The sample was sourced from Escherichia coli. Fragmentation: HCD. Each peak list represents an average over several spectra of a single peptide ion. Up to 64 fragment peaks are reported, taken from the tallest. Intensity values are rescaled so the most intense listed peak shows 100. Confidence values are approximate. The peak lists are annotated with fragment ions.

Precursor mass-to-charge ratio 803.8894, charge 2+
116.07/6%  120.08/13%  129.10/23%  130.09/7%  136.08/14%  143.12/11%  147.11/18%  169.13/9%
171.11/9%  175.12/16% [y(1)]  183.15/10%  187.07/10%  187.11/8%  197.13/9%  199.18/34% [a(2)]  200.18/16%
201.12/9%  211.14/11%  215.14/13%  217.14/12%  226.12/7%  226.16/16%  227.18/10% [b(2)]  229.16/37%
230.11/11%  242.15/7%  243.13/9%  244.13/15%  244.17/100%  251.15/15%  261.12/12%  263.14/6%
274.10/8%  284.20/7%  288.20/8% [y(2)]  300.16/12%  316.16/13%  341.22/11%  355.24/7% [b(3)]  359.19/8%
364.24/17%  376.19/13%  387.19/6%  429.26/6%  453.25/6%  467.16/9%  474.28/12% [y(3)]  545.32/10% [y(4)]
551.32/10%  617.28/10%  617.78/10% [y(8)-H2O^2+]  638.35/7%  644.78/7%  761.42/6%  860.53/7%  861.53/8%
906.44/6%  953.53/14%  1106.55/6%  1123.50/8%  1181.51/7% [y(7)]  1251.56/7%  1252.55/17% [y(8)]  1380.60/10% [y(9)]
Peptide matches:
#1 LIQADC[+305.0682]LAWLR (0.99)
PTMs: glutathionylation on C6; Molecular formula: C69H111N19O21S2; Calculated mass: 1605.7643 Da; Bond coverage: 7 of 10; Taxon: Escherichia coli